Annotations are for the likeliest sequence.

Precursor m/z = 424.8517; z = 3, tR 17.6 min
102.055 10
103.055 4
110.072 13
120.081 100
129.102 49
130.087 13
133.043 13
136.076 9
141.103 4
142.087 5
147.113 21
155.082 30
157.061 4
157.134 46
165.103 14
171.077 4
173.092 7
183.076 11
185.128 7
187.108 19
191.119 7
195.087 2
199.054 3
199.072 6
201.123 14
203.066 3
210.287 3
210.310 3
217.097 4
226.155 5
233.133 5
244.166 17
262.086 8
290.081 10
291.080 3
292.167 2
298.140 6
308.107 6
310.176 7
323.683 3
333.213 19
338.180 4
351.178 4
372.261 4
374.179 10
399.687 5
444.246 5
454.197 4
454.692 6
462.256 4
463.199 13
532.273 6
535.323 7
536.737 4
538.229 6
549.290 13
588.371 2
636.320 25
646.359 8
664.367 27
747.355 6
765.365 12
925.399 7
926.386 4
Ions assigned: a1+ (102.055) | imm(F) (120.081) | y1-H2O+ (129.102) | y1-NH3+ (130.087) | imm(C(cam)) (133.043) | y1+ (147.113) | a2+ (173.092) | b2-H2O+ (183.076) | int(C(+57.02)E-CO) (262.086) | int(C(+57.02)E) (290.081) | int(FC(+57.02)) (308.107) | y2+ (333.213) | y6-H2O++ (374.179) | y3-H2O+ (444.246) | y7-H2O++ (454.197) | y7-NH3++ (454.692) | y3+ (462.256) | y7++ (463.199) | y8++ (536.737) | y4+ (549.290) | y5+ (636.320) | y6-H2O+ (747.355) | y6+ (765.365) | y7+ (925.399)
Proposed peptide: EAFC(+57.02)ESSEK(+58.01)K
Probability correct: 0.75

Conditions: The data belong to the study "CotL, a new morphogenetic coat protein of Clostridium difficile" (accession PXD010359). The sample comes from Clostridioides difficile 630. Enzyme: trypsin. Measured on Q Exactive HF (HCD).